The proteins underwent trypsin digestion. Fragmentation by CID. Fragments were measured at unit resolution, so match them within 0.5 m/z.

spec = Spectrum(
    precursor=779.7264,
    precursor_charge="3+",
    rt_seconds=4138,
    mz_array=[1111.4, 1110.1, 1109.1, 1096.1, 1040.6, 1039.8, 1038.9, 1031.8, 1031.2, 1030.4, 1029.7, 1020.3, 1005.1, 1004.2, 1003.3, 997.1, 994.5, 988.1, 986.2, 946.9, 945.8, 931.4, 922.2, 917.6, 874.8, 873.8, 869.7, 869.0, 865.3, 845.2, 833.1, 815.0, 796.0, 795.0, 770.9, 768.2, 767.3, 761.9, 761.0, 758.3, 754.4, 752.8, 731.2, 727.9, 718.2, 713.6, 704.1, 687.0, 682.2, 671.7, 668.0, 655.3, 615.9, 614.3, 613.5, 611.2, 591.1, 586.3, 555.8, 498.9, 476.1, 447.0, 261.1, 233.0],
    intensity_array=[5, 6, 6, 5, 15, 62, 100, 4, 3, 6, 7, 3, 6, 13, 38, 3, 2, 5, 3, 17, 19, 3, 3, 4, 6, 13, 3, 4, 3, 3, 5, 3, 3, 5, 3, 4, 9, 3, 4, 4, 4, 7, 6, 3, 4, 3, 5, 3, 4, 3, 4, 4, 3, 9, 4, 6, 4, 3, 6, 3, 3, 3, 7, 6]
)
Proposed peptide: FLADGSGTYTHALGLELDLSEK
Confidence: very high
PTMs: none | Calculated mass: 2336.1536 Da | Share of listed intensity explained: 39% | Backbone bonds with an ion: 6 of 21 | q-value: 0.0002
Peak labels:
a(2)+ 233.0
b(2)+ 261.1
b(4)+ 447.0
b(15)++ 752.8
y(14)++ 795.0
y(16)++ or b(17)++ 873.8
y(17)++ 917.6
b(18)++ 931.4
y(18)++ 945.8
y(9)+ or y(19)++ 1003.3
y(20)++ 1038.9